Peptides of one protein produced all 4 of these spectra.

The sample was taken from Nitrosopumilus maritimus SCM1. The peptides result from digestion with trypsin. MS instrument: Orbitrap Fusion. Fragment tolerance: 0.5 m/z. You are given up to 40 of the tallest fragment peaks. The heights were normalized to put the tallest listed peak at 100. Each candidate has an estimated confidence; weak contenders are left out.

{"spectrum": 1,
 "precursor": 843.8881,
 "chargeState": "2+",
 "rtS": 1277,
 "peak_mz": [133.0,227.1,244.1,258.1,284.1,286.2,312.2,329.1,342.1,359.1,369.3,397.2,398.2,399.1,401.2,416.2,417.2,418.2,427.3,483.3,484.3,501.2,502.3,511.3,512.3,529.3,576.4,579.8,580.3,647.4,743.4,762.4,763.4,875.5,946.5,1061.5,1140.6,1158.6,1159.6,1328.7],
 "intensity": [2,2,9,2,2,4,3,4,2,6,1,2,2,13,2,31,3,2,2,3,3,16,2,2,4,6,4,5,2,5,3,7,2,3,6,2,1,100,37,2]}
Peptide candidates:
1. DQDGIPDAIDAC(+57.02)PTAK | 0.99
Fragment assignments:
227.1	b2-NH3
244.1	b2
342.1	b3-NH3
359.1	b3
398.2	b4-H2O
399.1	b4-NH3
416.2	b4
417.2	b4 isotope
501.2	a5
511.3	b5-H2O
512.3	b5-NH3
529.3	b5
576.4	y5
579.8	y11++
647.4	y6
762.4	y7
763.4	y7 isotope
875.5	y8
946.5	y9
1061.5	y10
1140.6	y11-H2O
1158.6	y11
1159.6	y11 isotope
1328.7	y13

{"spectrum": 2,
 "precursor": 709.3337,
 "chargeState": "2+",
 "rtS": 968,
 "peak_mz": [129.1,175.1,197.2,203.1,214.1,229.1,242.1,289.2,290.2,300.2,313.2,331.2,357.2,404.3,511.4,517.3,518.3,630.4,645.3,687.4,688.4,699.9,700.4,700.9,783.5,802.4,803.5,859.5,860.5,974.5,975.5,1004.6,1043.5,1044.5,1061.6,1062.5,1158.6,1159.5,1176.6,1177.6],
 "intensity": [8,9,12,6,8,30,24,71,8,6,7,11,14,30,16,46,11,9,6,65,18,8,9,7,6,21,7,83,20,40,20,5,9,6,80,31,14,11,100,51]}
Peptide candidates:
1. GAIDSDGDGIIDNR | 0.99
Fragment assignments:
129.1	b2
175.1	y1
214.1	a3
242.1	b3
289.2	y2
357.2	b4
404.3	y3
517.3	y4
518.3	y4 isotope
630.4	y5
645.3	y12++
687.4	y6
688.4	y6 isotope
700.4	p-H2O++
802.4	y7
803.5	y7 isotope
859.5	y8
860.5	y8 isotope
974.5	y9
975.5	y9 isotope
1043.5	y10-H2O
1061.6	y10
1062.5	y10 isotope
1158.6	y11-H2O
1176.6	y11
1177.6	y11 isotope

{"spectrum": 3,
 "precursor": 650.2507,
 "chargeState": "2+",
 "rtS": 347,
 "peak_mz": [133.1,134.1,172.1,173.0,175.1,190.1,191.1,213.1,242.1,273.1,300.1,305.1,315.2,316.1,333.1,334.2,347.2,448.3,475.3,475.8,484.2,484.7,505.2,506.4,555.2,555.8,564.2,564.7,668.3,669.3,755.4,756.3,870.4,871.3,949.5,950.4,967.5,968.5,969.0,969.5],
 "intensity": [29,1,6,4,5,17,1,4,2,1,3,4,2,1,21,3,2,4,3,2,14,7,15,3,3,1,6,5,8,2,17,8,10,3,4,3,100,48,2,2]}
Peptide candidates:
1. DGC(+57.02)PDSYGTGDR | 0.99
Fragment assignments:
173.0	b2
175.1	y1
305.1	a3
315.2	b3-H2O
333.1	b3
347.2	y3
448.3	y4
475.3	y9-H2O++
484.2	y9++
505.2	y5
506.4	y5 isotope
555.2	y10-H2O++
564.2	y10++
668.3	y6
669.3	y6 isotope
755.4	y7
756.3	y7 isotope
870.4	y8
871.3	y8 isotope
949.5	y9-H2O
967.5	y9
968.5	y9 isotope

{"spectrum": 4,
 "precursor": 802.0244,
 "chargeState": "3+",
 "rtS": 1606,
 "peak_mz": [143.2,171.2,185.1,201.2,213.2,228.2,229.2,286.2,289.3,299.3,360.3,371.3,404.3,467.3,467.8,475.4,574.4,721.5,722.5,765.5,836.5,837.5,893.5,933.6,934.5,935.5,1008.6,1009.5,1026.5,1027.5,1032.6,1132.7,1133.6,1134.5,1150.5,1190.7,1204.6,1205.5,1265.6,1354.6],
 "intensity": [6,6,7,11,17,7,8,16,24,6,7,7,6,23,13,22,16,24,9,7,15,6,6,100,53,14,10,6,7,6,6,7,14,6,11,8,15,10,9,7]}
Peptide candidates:
1. ETYNKFQDLDGC(+57.02)PDFVADNR | 0.99
Fragment assignments:
213.2	b2-H2O
289.3	y2
404.3	y3
467.3	y8++
475.4	y4
574.4	y5
721.5	y6
722.5	y6 isotope
765.5	b6-H2O
836.5	y7
837.5	y7 isotope
893.5	b7-H2O
933.6	y8
934.5	y8 isotope
1008.6	b8-H2O
1026.5	b8
1133.6	y10-NH3
1134.5	y10-NH3 isotope
1150.5	y10
1265.6	y11

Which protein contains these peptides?
AAA ATPase containing von Willebrand factor type A (VWA) domain (Nmar_1528, A9A4X0).

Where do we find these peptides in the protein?
ETYNKFQDLDGCPDFVADNR (307-326), GAIDSDGDGIIDNR (327-340), DGCPDSYGTGDR (357-368), DQDGIPDAIDACPTAK (601-616).

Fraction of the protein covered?
covered=62; length=792 residues; coverage=8%